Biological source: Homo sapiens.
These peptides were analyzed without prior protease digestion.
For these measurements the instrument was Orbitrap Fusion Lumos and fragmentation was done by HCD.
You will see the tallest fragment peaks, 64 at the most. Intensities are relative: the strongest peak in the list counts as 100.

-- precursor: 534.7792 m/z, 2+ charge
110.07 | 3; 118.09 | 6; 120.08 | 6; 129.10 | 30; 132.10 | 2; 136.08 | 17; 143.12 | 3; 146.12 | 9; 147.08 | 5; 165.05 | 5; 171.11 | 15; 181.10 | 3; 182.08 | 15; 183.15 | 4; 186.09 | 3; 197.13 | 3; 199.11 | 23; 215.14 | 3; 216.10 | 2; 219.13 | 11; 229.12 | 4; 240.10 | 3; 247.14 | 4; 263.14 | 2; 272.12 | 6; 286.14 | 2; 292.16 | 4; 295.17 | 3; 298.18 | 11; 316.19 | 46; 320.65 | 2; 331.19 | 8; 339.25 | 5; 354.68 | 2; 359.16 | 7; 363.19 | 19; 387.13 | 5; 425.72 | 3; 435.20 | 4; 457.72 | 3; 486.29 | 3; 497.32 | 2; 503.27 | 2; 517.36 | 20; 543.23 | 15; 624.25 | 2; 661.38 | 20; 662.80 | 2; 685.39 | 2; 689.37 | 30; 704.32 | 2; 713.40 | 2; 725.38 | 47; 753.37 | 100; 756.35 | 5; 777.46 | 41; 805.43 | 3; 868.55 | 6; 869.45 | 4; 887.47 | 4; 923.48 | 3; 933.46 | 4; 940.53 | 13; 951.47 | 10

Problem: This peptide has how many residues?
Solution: A total of 9 residues.

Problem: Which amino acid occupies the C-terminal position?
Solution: The residue is valine (V).

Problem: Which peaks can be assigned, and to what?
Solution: 118.09 y1, 219.13 y2, 240.10 b2, 272.12 b4^2+, 298.18 y3-H2O, 316.19 y3, 320.65 b5^2+, 387.13 b3, 425.72 b7^2+, 543.23 b4, 689.37 b6-CH4SO, 725.38 a6, 753.37 b6, 887.47 b8-CH4SO, 923.48 a8, 933.46 b8-H2O, 951.47 b8

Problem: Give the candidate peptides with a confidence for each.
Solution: [-17.0265]-QQM[+15.9949]RPIPTV, confident

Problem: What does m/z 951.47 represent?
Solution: Ion b8 is the peak at m/z 951.47: the first 8 residues (QQMRPIPT), charge 1+.

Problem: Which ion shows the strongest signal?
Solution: m/z: 753.37 | Ion: b6 | Description: the first 6 residues (QQMRPI), charge 1+

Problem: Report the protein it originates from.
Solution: Cytochrome P450 4V2 (CYP4V2, Q6ZWL3), residues 45 to 53.